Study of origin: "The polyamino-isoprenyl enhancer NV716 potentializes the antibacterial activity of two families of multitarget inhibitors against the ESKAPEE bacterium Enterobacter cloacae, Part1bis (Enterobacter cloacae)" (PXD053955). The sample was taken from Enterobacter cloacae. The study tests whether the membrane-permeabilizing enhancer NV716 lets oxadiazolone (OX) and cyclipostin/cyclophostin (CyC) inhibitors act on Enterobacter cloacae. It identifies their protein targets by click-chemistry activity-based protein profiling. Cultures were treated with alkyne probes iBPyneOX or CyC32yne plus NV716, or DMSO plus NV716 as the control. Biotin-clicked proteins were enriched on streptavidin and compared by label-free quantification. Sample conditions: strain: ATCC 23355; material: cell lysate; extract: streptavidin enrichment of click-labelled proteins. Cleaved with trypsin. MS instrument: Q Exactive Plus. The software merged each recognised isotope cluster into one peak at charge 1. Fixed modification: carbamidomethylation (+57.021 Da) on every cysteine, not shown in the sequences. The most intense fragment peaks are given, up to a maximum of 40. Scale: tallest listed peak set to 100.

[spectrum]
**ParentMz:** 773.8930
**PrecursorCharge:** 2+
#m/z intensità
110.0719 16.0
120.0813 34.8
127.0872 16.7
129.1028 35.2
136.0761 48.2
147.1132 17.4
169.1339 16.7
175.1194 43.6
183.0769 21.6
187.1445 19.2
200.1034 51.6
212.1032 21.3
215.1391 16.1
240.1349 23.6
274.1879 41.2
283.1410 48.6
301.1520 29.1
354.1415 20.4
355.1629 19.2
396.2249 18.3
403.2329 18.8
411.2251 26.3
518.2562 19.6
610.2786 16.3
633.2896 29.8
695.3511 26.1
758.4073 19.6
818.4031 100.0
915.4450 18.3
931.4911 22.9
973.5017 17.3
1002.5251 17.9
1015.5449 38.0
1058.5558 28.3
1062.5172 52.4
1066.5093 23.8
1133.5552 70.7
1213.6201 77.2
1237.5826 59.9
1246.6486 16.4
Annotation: 147.1132 (y1 +K); 411.2251 (y3 +TY); 915.4450 (y7); 1062.5172 (y8 +F); 1133.5552 (y9 +A); 1246.6486 (y10 +I); 200.1034 (b2 +AQ); 301.1520 (b3 +T); 129.1028 (y1-H2O); 183.0769 (b2-NH3); 283.1410 (b3-H2O); 396.2249 (b4-H2O); 120.0813 (imm(F)); 136.0761 (imm(Y))
Sequence: AQTIAFEDFITYK (99%)
Modified residues: none | Molecular formula: C73H107N15O22 | Calculated monoisotopic mass: 1545.7715 Da | Share of listed intensity explained: 39% | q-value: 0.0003 | Precursor neutral mass: 1545.771 Da | Residues the ladder does not order: A1-Q2, E7-I10, T11-Y12